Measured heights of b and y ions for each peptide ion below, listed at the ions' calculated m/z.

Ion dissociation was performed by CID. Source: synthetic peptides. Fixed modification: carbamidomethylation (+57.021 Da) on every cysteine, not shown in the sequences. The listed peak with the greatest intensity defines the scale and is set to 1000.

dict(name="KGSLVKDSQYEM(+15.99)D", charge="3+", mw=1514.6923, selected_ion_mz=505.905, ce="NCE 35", ions=[
    (281.0802,80,"y2"),
    (307.2052,40,"b6++"),
    (364.7187,10,"b7++"),
    (408.2347,30,"b8++"),
    (410.1228,30,"y3"),
    (472.2640,190,"b9++"),
    (485.3082,1000,"b5"),
    (553.7957,170,"b10++"),
    (573.1861,80,"y4"),
    (618.3170,390,"b11++"),
    (622.2792,20,"y10++"),
    (691.8347,920,"b12++"),
    (694.3059,20,"y12++"),
    (701.2447,20,"y5"),
    (903.3036,10,"y7")
])

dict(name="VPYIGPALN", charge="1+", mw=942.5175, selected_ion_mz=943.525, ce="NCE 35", ions=[
    (360.1918,20,"b3"),
    (414.2347,210,"y4"),
    (471.2562,370,"y5"),
    (473.2758,70,"b4"),
    (530.2973,110,"b5"),
    (584.3402,320,"y6"),
    (627.3501,20,"b6"),
    (698.3872,200,"b7"),
    (747.4036,110,"y7"),
    (811.4713,1000,"b8"),
    (844.4564,140,"y8")
])

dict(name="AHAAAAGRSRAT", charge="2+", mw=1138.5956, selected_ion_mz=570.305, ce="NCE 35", ions=[
    (209.1033,414,"b2"),
    (280.1404,333,"b3"),
    (347.2037,30,"y3"),
    (351.1775,141,"b4"),
    (395.2199,20,"y8++"),
    (422.2146,172,"b5"),
    (430.7385,20,"y9++"),
    (434.2358,101,"y4"),
    (466.2570,252,"y10++"),
    (475.2574,1000,"b10++"),
    (493.2518,232,"b6"),
    (510.7759,404,"b11++"),
    (534.7865,151,"y11++"),
    (550.2732,61,"b7"),
    (647.3583,30,"y6"),
    (706.3743,101,"b8"),
    (718.3954,71,"y7"),
    (789.4326,51,"y8"),
    (793.4064,10,"b9"),
    (860.4697,61,"y9"),
    (931.5068,71,"y10")
])

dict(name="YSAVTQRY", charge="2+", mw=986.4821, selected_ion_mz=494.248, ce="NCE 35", ions=[
    (182.0812,40,"y1"),
    (251.1026,280,"b2"),
    (284.1479,10,"y4++"),
    (322.1397,120,"b3"),
    (333.6821,20,"y5++"),
    (338.1823,90,"y2"),
    (369.2007,50,"y6++"),
    (403.7114,60,"b7++"),
    (412.7167,70,"y7++"),
    (421.2082,460,"b4"),
    (466.2408,340,"y3"),
    (522.2559,60,"b5"),
    (567.2885,1000,"y4"),
    (650.3144,30,"b6"),
    (666.3569,350,"y5"),
    (737.3940,680,"y6"),
    (806.4155,110,"b7"),
    (824.4261,110,"y7")
])

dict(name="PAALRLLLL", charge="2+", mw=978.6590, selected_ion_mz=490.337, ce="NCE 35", ions=[
    (169.0972,80,"b2"),
    (240.1343,60,"b3"),
    (245.1860,200,"y2"),
    (311.7054,40,"b6++"),
    (353.2183,30,"b4"),
    (358.2700,30,"y3"),
    (368.2474,520,"b7++"),
    (424.7895,1000,"b8++"),
    (441.8104,10,"y8++"),
    (471.3541,20,"y4"),
    (509.3195,70,"b5"),
    (622.4035,80,"b6"),
    (627.4552,90,"y5"),
    (735.4875,480,"b7"),
    (740.5392,80,"y6"),
    (811.5764,280,"y7"),
    (848.5717,180,"b8"),
    (882.6135,90,"y8")
])

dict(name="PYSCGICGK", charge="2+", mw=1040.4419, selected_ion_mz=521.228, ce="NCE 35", ions=[
    (204.1343,30,"y2"),
    (261.1234,180,"b2"),
    (348.1554,60,"b3"),
    (364.1649,100,"y3"),
    (472.7019,40,"y8++"),
    (477.2490,30,"y4"),
    (508.1860,30,"b4"),
    (534.2704,90,"y5"),
    (678.2916,50,"b6"),
    (694.3011,120,"y6"),
    (781.3331,1000,"y7"),
    (838.3222,30,"b7"),
    (895.3437,20,"b8"),
    (944.3964,160,"y8")
])

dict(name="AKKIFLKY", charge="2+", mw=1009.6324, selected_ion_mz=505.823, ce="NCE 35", ions=[
    (182.0812,200,"y1"),
    (200.1394,80,"b2"),
    (310.1761,180,"y2"),
    (328.2343,30,"b3"),
    (406.2574,50,"y6++"),
    (415.2866,1000,"b7++"),
    (423.2602,80,"y3"),
    (441.3184,100,"b4"),
    (470.3049,50,"y7++"),
    (570.3286,110,"y4"),
    (588.3868,40,"b5"),
    (683.4127,300,"y5"),
    (701.4709,230,"b6"),
    (811.5076,360,"y6"),
    (829.5658,160,"b7")
])

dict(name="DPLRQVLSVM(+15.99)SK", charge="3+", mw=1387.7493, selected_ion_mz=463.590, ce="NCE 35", ions=[
    (147.1128,24,"y1"),
    (191.0938,24,"y3++"),
    (213.0870,24,"b2"),
    (234.1448,24,"y2"),
    (240.6280,12,"y4++"),
    (284.1440,48,"y5++"),
    (305.6690,107,"b5++"),
    (326.1711,24,"b3"),
    (340.6860,83,"y6++"),
    (355.2032,583,"b6++"),
    (381.1802,71,"y3"),
    (390.2202,36,"y7++"),
    (411.7452,1000,"b7++"),
    (454.2495,226,"y8++"),
    (455.2613,238,"b8++"),
    (480.2487,107,"y4"),
    (482.2722,48,"b4"),
    (504.7955,36,"b9++"),
    (532.3000,119,"y9++"),
    (567.2807,810,"y5"),
    (578.3132,36,"b10++"),
    (588.8421,131,"y10++"),
    (610.3307,95,"b5"),
    (621.8292,536,"b11++"),
    (637.3685,36,"y11++"),
    (680.3647,369,"y6"),
    (709.3992,238,"b6"),
    (779.4332,36,"y7"),
    (822.4832,24,"b7")
])

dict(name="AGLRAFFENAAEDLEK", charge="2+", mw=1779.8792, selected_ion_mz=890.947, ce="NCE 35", ions=[
    (276.1554,60,"y2"),
    (389.2395,360,"y3"),
    (398.2510,100,"b4"),
    (469.2881,70,"b5"),
    (504.2664,430,"y4"),
    (539.2775,170,"b10++"),
    (574.7960,70,"b11++"),
    (583.2722,10,"y10++"),
    (616.3566,280,"b6"),
    (633.3090,200,"y5"),
    (639.3173,80,"b12++"),
    (692.3250,30,"y12++"),
    (696.8307,300,"b13++"),
    (704.3461,220,"y6"),
    (753.3728,50,"b14++"),
    (763.4250,320,"b7"),
    (770.3755,40,"y13++"),
    (775.3832,150,"y7"),
    (817.8941,120,"b15++"),
    (826.9175,80,"y14++"),
    (855.4283,170,"y15++"),
    (892.4676,40,"b8"),
    (1006.5105,300,"b9"),
    (1018.4688,120,"y9"),
    (1077.5476,390,"b10"),
    (1148.5847,470,"b11"),
    (1165.5371,160,"y10"),
    (1277.6273,600,"b12"),
    (1312.6056,100,"y11"),
    (1383.6427,110,"y12"),
    (1392.6543,1000,"b13"),
    (1505.7383,430,"b14"),
    (1634.7809,470,"b15"),
    (1652.8279,70,"y14")
])

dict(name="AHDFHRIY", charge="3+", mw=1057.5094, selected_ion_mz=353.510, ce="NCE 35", ions=[
    (182.0812,60,"y1"),
    (209.1033,170,"b2"),
    (295.1652,160,"y2"),
    (304.6324,70,"b5++"),
    (324.1302,430,"b3"),
    (368.2005,1000,"y5++"),
    (382.6830,100,"b6++"),
    (425.7140,300,"y6++"),
    (439.2250,70,"b7++"),
    (451.2664,140,"y3"),
    (471.1987,10,"b4"),
    (494.2434,170,"y7++"),
    (588.3253,30,"y4")
])

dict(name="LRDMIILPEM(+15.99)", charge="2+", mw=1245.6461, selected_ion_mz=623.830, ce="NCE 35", ions=[
    (295.0958,10,"y2"),
    (392.1486,870,"y3"),
    (505.2327,350,"y4"),
    (516.2599,20,"b4"),
    (629.3439,20,"b5"),
    (742.4280,360,"b6"),
    (855.5121,1000,"b7"),
    (1081.6074,30,"b9")
])

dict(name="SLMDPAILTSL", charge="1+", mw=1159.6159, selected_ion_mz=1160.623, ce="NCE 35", ions=[
    (433.2657,10,"y4"),
    (546.3497,40,"y5"),
    (615.2807,130,"b6"),
    (714.4396,280,"y7"),
    (728.3647,700,"b7"),
    (829.4666,170,"y8"),
    (841.4488,730,"b8"),
    (942.4965,490,"b9"),
    (960.5070,60,"y9"),
    (1029.5286,1000,"b10")
])